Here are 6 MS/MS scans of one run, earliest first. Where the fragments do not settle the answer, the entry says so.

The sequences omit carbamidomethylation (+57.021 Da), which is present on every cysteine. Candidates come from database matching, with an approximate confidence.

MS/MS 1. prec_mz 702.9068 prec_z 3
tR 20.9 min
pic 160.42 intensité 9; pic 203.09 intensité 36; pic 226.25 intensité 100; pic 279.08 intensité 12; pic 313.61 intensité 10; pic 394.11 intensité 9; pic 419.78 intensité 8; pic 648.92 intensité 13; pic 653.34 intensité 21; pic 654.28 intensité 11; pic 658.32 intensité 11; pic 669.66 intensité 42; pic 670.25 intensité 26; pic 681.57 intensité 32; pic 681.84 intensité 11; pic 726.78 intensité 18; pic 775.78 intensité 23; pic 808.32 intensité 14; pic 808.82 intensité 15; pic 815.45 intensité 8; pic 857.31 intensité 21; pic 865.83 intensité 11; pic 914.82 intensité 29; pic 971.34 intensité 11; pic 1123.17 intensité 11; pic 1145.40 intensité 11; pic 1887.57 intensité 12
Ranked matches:
#1 MM[Oxidation]DYDDENS[Phospho]DHDAHTSK: 50%
#2 M[Oxidation]MDYDDENS[Phospho]DHDAHTSK: 30%
#3 M[Oxidation]MDYDDENSDHDAHTS[Phospho]K: 5%
The peaks do not settle the modification site.
Neutral mass: 2105.699 Da
Ions assigned under the best match: 279.08 is b2, 394.11 is b3, 658.32 is y6, 670.25 is prec-98^3+, 681.57 is prec-64^3+, 726.78 is y13-98^2+, 775.78 is y13^2+, 808.32 is y14-98^2+, 808.82 is y14-98^2+ isotope, 857.31 is y14^2+, 865.83 is y15-98^2+, 914.82 is y15^2+

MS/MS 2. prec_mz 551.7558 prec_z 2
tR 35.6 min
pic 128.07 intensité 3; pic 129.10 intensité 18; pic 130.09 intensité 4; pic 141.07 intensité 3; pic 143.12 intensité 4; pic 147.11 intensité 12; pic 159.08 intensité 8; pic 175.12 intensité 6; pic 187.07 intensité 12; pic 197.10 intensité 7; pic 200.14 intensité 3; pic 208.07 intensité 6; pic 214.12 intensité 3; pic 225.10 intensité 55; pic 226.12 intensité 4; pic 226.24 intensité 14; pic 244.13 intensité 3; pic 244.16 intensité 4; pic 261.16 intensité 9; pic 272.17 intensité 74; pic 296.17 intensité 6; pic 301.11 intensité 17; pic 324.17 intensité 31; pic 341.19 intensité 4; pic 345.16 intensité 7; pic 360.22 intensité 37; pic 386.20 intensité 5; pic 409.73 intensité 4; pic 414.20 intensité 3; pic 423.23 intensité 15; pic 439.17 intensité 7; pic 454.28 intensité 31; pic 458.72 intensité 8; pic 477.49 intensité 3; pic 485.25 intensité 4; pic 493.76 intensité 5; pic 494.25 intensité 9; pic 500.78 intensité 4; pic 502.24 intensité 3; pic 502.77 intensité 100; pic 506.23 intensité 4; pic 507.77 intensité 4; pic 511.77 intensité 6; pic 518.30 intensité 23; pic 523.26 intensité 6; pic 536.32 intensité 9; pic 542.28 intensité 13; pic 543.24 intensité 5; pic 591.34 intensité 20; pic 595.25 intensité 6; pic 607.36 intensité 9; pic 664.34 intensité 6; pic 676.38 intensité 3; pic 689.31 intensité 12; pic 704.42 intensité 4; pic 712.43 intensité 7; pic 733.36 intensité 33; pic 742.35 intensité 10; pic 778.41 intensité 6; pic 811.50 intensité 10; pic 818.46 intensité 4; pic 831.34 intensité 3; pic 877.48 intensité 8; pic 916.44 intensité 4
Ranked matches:
#1 GENLHLS[Phospho]PR: 99%
Theoretical neutral mass: 1101.4968 Da | Share of listed intensity explained: 50% | Neutral mass: 1101.497 Da
Ions assigned: 159.08 is a2, 175.12 is y1, 187.07 is b2, 272.17 is y2, 296.17 is y5-98^2+, 301.11 is b3, 341.19 is y3-98, 345.16 is y5^2+, 386.20 is a4, 409.73 is y7-98^2+, 414.20 is b4, 439.17 is y3, 454.28 is y4-98, 458.72 is y7^2+, 502.77 is prec-98^2+, 543.24 is prec-17^2+, 591.34 is y5-98, 664.34 is b6, 689.31 is y5, 704.42 is y6-98, 733.36 is b7-98, 818.46 is y7-98, 831.34 is b7, 916.44 is y7

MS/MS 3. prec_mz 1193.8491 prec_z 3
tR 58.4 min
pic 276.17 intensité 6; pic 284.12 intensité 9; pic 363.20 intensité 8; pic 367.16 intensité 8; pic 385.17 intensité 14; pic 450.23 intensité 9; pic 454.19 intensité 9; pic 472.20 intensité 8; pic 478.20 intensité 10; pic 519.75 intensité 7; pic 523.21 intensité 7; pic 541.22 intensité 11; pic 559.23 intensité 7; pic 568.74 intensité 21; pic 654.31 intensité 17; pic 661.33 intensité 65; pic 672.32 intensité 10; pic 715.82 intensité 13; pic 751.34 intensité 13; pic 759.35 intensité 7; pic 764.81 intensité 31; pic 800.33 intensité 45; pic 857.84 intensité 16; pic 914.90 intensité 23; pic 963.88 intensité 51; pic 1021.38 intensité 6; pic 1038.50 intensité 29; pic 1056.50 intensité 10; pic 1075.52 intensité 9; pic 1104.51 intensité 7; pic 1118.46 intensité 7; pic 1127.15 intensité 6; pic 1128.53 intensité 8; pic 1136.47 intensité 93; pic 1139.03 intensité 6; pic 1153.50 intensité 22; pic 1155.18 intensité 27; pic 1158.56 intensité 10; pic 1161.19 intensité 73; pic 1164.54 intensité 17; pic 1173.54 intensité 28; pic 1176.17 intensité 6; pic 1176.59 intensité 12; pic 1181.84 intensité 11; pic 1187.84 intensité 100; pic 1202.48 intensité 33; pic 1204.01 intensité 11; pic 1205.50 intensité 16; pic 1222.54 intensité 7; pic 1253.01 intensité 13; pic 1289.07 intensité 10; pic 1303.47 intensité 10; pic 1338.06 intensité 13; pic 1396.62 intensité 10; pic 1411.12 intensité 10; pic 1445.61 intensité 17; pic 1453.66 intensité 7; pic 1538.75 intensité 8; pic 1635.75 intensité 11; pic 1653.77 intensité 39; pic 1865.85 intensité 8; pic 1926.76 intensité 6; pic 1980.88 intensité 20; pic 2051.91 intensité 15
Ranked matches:
#1 EATTSSLSQGLTPHQDPDDAPKS[Phospho]PPNS[Phospho]PNSSTR: 90%
Theoretical neutral mass: 3578.5200 Da | Share of listed intensity explained: 86% | From protein: Protein LIKE COV 2 (LCV2, Q9C8C1) | Neutral mass: 3578.525 Da
Ions assigned: 276.17 is y2, 284.12 is b3-18, 363.20 is y3, 385.17 is b4-18, 450.23 is y4, 472.20 is b5-18, 478.20 is internal-PHQD, 519.75 is y10-98^2+, 559.23 is b6-18, 568.74 is y10^2+, 661.33 is y6, 672.32 is b7-18, 715.82 is y13-98^2+, 751.34 is y14-98^2+, 759.35 is b8-18, 764.81 is y13^2+, 800.33 is y14^2+, 857.84 is y15^2+, 914.90 is y17-98^2+, 963.88 is y17^2+, 1038.50 is y10-98, 1075.52 is b11, 1118.46 is y10-18, 1127.15 is y31^3+, 1136.47 is y10, 1139.03 is b22^2+, 1153.50 is y21-98^2+, 1158.56 is b12-18, 1161.19 is prec-98^3+, 1173.54 is b23-98^2+, 1187.84 is prec-18^3+, 1202.48 is y21^2+, 1204.01 is y22-98^2+, 1205.50 is y11-98, 1222.54 is b23^2+, 1253.01 is y22^2+, 1289.07 is y24-98^2+, 1303.47 is y11, 1338.06 is y24^2+, 1396.62 is y26-98^2+, 1411.12 is b27-98^2+, 1445.61 is y26^2+, 1538.75 is b15, 1635.75 is b16-18, 1653.77 is b16, 1865.85 is b18, 1926.76 is y17, 1980.88 is b19, 2051.91 is b20

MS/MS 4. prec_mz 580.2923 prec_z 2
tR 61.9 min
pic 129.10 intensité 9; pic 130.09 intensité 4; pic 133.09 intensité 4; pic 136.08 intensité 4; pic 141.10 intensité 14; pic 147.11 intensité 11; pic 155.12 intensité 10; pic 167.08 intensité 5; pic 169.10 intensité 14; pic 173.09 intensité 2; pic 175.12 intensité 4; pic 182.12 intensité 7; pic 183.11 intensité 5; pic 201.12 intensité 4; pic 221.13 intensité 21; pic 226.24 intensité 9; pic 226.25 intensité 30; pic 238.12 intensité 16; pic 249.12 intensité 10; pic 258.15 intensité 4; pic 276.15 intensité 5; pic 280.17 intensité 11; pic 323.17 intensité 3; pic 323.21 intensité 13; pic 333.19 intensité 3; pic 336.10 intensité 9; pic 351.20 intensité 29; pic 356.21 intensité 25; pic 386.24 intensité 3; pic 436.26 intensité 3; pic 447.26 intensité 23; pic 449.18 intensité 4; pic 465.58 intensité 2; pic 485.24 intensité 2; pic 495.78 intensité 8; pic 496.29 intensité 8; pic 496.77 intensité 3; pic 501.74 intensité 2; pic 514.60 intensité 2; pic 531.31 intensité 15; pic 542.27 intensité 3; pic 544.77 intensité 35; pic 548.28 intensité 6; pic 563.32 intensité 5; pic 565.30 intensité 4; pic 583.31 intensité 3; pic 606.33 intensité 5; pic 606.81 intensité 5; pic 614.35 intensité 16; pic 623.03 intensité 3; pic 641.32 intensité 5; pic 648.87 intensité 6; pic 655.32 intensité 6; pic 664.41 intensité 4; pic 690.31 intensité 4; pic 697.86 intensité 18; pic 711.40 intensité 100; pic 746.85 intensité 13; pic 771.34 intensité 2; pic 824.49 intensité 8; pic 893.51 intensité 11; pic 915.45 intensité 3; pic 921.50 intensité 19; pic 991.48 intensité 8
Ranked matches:
#1 APS[Phospho]LPPQIEK: 99%
Theoretical neutral mass: 1158.5686 Da | Share of listed intensity explained: 60% | Neutral mass: 1158.570 Da
Ions assigned: 129.10 is y1-18, 130.09 is y1-17, 141.10 is a2, 147.11 is y1, 169.10 is b2, 238.12 is b3-98, 258.15 is y2-18, 276.15 is y2, 323.17 is internal-PPQ, 336.10 is b3, 351.20 is b4-98, 356.21 is y6^2+, 436.26 is internal-LPPQ, 447.26 is y8-98^2+, 449.18 is b4, 495.78 is y9-98^2+, 496.29 is y9-98^2+ isotope, 531.31 is prec-98^2+, 544.77 is y9^2+, 565.30 is internal-PPQIE, 614.35 is y5, 711.40 is y6, 771.34 is b7, 824.49 is y7, 893.51 is y8-98, 991.48 is y8

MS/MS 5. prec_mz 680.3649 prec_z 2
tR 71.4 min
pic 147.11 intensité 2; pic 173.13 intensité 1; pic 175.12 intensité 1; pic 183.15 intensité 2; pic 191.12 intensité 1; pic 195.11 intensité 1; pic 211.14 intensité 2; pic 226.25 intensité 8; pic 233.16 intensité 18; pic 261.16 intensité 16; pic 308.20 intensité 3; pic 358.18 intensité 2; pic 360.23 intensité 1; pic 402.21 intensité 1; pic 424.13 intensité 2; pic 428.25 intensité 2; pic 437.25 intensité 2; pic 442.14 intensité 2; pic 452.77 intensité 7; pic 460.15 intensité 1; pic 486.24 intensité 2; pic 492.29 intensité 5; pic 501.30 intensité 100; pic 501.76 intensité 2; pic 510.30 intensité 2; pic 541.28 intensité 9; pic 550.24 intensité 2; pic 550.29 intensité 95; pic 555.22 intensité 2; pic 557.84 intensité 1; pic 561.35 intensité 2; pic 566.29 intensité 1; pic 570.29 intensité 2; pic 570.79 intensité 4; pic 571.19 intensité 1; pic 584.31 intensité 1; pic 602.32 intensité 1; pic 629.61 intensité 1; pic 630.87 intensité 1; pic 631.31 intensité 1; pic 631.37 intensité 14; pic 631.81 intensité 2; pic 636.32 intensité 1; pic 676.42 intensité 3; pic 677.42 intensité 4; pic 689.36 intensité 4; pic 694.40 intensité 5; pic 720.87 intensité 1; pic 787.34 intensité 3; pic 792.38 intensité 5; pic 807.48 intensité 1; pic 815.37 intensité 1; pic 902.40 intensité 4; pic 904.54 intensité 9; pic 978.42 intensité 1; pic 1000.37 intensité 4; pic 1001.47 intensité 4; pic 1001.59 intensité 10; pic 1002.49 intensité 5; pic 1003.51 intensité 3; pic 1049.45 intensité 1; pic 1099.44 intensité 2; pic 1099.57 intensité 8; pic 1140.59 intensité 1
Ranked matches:
#1 FLPPLPRPQS[Phospho]K: 99%
Theoretical neutral mass: 1358.7112 Da | Share of listed intensity explained: 77% | Neutral mass: 1358.715 Da
Ions assigned: 147.11 is y1, 183.15 is internal-LP-28, 195.11 is internal-PP, 211.14 is internal-LP, 233.16 is a2, 261.16 is b2, 308.20 is internal-LPP, 437.25 is b4-18, 452.77 is y8-98^2+, 501.30 is y9-98^2+, 501.76 is y8^2+, 541.28 is y9-18^2+, 550.29 is y9^2+, 557.84 is y10-98^2+, 561.35 is internal-PPLPR, 631.37 is prec-98^2+, 694.40 is y6-98, 792.38 is y6, 807.48 is y7-98, 904.54 is y8-98, 1001.59 is y9-98, 1099.57 is y9

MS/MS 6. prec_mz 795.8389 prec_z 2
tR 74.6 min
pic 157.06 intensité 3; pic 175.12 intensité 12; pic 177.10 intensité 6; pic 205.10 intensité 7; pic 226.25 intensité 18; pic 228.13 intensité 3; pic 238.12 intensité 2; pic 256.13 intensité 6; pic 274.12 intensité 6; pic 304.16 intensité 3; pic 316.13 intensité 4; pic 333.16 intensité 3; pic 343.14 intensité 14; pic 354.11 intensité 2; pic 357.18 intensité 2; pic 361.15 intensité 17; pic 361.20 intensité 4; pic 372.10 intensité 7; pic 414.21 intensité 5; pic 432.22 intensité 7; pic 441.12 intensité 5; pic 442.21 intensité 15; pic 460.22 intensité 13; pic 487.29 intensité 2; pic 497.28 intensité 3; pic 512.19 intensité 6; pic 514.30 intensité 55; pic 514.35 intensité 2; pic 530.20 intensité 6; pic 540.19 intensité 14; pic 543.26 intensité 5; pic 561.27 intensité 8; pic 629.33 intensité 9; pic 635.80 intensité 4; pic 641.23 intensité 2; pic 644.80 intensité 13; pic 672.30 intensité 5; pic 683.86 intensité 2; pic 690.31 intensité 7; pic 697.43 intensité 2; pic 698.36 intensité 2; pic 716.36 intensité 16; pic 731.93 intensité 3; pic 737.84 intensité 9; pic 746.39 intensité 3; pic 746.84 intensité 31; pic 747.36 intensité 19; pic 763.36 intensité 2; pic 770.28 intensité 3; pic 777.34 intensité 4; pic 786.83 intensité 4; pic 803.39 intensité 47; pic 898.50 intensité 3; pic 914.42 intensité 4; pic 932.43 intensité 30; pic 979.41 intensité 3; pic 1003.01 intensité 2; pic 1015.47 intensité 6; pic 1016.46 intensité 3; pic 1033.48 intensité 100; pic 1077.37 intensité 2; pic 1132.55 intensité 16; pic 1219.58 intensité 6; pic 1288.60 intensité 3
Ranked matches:
#1 GFS[Phospho]SVTESSDPIER: 99%
Theoretical neutral mass: 1589.6610 Da | Share of listed intensity explained: 69% | Neutral mass: 1589.663 Da
Ions assigned: 175.12 is y1, 177.10 is a2, 205.10 is b2, 274.12 is b3-98, 304.16 is y2, 354.11 is internal-S[Phospho]SV, 361.15 is b4-98, 372.10 is b3, 441.12 is b4-18, 460.22 is b5-98, 514.30 is y4, 540.19 is b5-18, 561.27 is b6-98, 629.33 is y5, 641.23 is b6-18, 644.80 is y12-98^2+, 690.31 is b7-98, 716.36 is y6, 770.28 is b7-18, 777.34 is b8-98, 786.83 is prec-18^2+, 803.39 is y7, 914.42 is y8-18, 932.43 is y8, 979.41 is b10-98, 1015.47 is y9-18, 1016.46 is y9-17, 1033.48 is y9, 1077.37 is b10, 1132.55 is y10, 1219.58 is y11, 1288.60 is y12-98

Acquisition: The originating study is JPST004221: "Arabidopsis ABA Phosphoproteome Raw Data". Material from Arabidopsis thaliana was analysed. Sample conditions: strain: Col-0; genotype: wild type; material: root; treatment: abscisic acid (ABA); dose: 50 µM; time: 0 min; extract: phosphopeptide enrichment (HAMMOC). The proteins had been digested by trypsin. MS/MS on Q Exactive, fragmentation by HCD.